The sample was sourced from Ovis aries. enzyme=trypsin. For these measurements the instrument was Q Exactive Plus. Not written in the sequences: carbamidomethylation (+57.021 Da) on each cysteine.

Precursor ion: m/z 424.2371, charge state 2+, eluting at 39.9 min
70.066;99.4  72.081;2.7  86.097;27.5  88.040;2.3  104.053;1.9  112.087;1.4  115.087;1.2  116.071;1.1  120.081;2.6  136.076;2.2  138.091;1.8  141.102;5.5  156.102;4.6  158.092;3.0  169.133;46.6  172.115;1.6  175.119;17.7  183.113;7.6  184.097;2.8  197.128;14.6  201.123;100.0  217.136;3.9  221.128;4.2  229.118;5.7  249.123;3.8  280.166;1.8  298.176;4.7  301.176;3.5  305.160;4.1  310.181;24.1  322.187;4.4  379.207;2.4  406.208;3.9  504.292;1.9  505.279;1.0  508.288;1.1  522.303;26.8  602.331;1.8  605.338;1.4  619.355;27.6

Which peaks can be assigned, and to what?
| m/z | ion |
|---|---|
| 175.12 | y1+ +R |
| 322.19 | y2+ +F |
| 522.30 | y4+ +VT |
| 619.36 | y5+ +P |
| 310.18 | y5++ |
| 229.12 | b2+ +DL |
| 158.09 | y1-NH3+ |
| 305.16 | y2-NH3+ |
| 406.21 | y3-NH3+ |
| 504.29 | y4-H2O+ |
| 505.28 | y4-NH3+ |
| 602.33 | y5-NH3+ |
| 301.18 | y5-H2O++ |
| 88.04 | a1+ |
| 201.12 | a2+ |
| 298.18 | a3+ |
| 169.13 | int PV-CO |
| 197.13 | int PV |
| 221.13 | int TF-CO |
| 249.12 | int TF |
| 70.07 | imm(P) |
| 72.08 | imm(V) |
| 86.10 | imm(L/I) |
| 112.09 | imm(R-NH3) |
| 120.08 | imm(F) |

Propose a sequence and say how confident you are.
1. DLPVTFR - strong

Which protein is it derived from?
Angiotensin-converting enzyme (JEQ12_002624, A0A835ZYJ7), residues 1016 to 1022 (other genes whose proteins hold it: 1).